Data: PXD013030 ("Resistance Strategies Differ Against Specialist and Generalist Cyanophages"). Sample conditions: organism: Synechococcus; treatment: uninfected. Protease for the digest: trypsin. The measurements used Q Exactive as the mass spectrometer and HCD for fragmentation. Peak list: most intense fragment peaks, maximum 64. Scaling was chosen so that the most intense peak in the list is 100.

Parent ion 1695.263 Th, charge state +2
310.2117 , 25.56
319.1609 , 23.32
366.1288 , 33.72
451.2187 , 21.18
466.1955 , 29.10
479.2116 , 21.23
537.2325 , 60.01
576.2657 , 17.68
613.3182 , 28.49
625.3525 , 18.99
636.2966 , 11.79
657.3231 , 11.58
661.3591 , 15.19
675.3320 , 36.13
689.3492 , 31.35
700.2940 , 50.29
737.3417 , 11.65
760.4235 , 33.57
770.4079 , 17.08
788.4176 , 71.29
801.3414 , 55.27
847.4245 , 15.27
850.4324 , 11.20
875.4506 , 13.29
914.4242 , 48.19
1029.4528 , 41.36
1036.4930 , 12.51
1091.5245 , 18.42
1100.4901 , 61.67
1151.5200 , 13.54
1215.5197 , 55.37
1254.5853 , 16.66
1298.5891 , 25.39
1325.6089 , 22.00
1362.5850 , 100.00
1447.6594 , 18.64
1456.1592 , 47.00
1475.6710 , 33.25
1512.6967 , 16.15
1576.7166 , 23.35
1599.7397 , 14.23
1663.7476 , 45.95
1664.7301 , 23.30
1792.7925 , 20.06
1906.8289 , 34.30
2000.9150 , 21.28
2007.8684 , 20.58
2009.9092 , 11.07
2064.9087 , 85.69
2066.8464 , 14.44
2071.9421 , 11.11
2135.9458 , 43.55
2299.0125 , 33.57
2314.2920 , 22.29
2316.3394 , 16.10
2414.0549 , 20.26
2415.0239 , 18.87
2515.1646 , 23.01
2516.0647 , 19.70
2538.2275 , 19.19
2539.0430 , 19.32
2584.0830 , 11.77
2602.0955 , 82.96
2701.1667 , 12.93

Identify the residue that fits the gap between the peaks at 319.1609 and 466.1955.
Here the gap is 147.0346, a match for methionine (M) with oxidation with its residue mass of 147.0354.

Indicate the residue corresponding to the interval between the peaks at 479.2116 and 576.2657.
The separation is 97.0541, consistent with proline (P) at residue mass 97.0528.

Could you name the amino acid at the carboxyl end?
Lysine (K).

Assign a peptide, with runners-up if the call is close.
- YSDLPLVSTDYAGTNESTIFDADLTYAM[+15.9949]GDK (secure, 99%)

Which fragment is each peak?
- int PLV, 310.21
- y3, 319.16
- b3, 366.13
- a4, 451.22
- y4, 466.20
- b4, 479.21
- y5, 537.23
- b5, 576.27
- int PLVSTD, 613.32
- y6-64, 636.30
- b6, 689.35
- y6, 700.29
- y7-64, 737.34
- a7, 760.42
- b7-18, 770.41
- b7, 788.42
- y7, 801.34
- y8-64, 850.43
- b8, 875.45
- y8, 914.42
- y9, 1029.45
- y10-64, 1036.49
- b10, 1091.52
- y10, 1100.49
- y11-64, 1151.52
- y11, 1215.52
- b11, 1254.59
- y12-64, 1298.59
- y12, 1362.59
- y27-17^2, 1447.66
- y27^2, 1456.16
- y13, 1475.67
- y28^2, 1512.70
- y14, 1576.72
- y15-64, 1599.74
- y15, 1663.75
- y16, 1792.79
- y17, 1906.83
- y19-64, 2000.92
- y18, 2007.87
- b19-18, 2009.91
- y19, 2064.91
- y20-64, 2071.94
- y20, 2135.95
- y21, 2299.01
- y24-18, 2584.08
- y24, 2602.10
- y25, 2701.17

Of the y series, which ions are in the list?
y3, y4, y5, y6, y7, y8, y9, y10, y11, y12, y13, y14, y15, y16, y17, y18, y19, y20, y21, y24, y25, y27 and y28.